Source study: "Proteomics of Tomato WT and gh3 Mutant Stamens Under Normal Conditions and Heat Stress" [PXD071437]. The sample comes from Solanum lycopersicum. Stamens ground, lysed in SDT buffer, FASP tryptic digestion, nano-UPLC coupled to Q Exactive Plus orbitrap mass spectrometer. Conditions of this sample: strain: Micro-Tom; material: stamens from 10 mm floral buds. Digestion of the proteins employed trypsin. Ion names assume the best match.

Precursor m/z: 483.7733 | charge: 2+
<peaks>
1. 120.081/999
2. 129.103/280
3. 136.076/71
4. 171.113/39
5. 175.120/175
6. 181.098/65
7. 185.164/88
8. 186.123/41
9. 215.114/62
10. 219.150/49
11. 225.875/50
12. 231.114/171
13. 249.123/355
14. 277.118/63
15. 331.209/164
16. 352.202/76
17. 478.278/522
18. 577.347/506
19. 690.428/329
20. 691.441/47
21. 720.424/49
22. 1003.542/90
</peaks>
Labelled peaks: 175.120 y1+ +R; 331.209 y3+ +VG; 478.278 y4+ +F; 577.347 y5+ +V; 690.428 y6+ +I; 277.118 b2+ +EF; 215.114 y2-NH3+; 249.123 a2+; 120.081 imm F
Peptide call: EFIVFVGR
Match probability: 99%
PTMs: none; Formula: C47H71N11O11; Precursor error: -1.5 ppm; Explained intensity: 74%; Bond coverage: 5 of 7; Protein: VAMP-like protein YKT61 (A0A3Q7H396); Measured neutral mass: 965.532 Da; Order taken from the database: E1-F2, V6-G7